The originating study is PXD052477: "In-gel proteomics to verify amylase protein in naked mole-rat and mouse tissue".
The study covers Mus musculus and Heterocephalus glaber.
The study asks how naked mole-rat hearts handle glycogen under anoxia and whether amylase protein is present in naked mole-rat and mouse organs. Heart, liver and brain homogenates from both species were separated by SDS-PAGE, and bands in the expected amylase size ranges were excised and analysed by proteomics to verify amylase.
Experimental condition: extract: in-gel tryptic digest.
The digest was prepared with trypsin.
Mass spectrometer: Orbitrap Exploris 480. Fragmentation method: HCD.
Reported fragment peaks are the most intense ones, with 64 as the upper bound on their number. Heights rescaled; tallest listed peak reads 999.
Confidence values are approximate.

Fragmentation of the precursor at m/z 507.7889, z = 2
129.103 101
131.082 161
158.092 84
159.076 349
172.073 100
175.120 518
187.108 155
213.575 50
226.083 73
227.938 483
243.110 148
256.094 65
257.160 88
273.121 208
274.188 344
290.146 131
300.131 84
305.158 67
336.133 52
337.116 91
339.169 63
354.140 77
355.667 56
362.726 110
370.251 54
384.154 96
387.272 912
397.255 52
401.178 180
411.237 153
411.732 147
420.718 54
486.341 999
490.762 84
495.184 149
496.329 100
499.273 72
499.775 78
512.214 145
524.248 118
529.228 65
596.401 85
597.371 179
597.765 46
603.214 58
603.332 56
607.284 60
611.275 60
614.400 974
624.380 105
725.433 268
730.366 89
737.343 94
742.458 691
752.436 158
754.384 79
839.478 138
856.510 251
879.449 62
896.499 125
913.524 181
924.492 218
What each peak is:
| m/z | ion |
|---|---|
| 175.120 | y1+ |
| 274.188 | y2+ |
| 387.272 | y3+ |
| 486.341 | y4+ |
| 614.400 | y5+ |
| 742.458 | y6+ |
| 913.524 | y8+ |
| 159.076 | b2+ |
| 273.121 | b3+ |
| 401.178 | b4+ |
| 158.092 | y1-NH3+ |
| 257.160 | y2-NH3+ |
| 597.371 | y5-NH3+ |
| 725.433 | y6-NH3+ |
| 839.478 | y7-NH3+ |
| 896.499 | y8-NH3+ |
| 256.094 | b3-NH3+ |
| 384.154 | b4-NH3+ |
| 512.214 | b5-NH3+ |
| 611.275 | b6-NH3+ |
| 131.082 | a2+ |
| 499.273 | parent-NH3++ |
| 172.073 | GN internal |
| 243.110 | NQ internal |
| 300.131 | GNQ internal |
| 499.775 | parent-NH3++ iso1 |
Candidate: TGNQQVLVR (99%)
Modified residues: none | Theoretical neutral mass: 1013.5618 Da | Precursor mass error: +1.4 ppm | Backbone bonds with an ion: 8 of 8 | Cleavage: one end was not made by the enzyme | Order not fixed by the main ion series: none